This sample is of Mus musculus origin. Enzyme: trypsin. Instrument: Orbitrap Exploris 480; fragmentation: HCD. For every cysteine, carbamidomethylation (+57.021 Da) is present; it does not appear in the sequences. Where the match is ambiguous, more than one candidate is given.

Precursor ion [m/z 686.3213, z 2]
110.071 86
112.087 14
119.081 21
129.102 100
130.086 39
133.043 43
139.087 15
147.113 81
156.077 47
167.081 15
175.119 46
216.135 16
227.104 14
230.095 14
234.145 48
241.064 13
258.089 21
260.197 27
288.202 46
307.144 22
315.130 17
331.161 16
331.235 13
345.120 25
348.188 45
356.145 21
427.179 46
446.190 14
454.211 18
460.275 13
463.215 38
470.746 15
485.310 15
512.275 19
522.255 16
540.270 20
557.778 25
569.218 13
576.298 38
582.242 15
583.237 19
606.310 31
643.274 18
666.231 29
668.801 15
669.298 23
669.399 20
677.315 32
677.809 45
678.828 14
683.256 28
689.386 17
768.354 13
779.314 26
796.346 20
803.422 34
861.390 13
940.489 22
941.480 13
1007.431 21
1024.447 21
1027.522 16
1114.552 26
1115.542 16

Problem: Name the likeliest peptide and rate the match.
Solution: CPSSHNILDNSK (confidence 0.99)

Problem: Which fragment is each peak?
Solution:
110.07 imm(H)
129.10 y1-H2O
130.09 y1-NH3
133.04 a1
147.11 y1
216.14 y2-H2O
230.10 a2
234.15 y2
258.09 b2
331.16 y3-NH3
345.12 b3
348.19 y3
446.19 y4-NH3
463.22 y4
470.75 y8^2
557.78 y10^2
569.22 b5
576.30 y5
606.31 y11^2
666.23 b6-NH3
677.32 p-H2O^2
677.81 p-NH3^2
683.26 b6
689.39 y6
779.31 b7-NH3
796.35 b7
803.42 y7
940.49 y8
1007.43 b9-NH3
1024.45 b9
1027.52 y9
1114.55 y10

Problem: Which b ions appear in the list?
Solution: b2, b3, b5, b6, b7 and b9.

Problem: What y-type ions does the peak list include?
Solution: y1, y2, y3, y4, y5, y6, y7, y8, y9, y10 and y11.

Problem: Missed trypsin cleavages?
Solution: It has none.

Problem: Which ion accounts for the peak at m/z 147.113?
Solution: The peak at m/z 147.113 is the ion y1, which here means the last residue (K), charge 1+.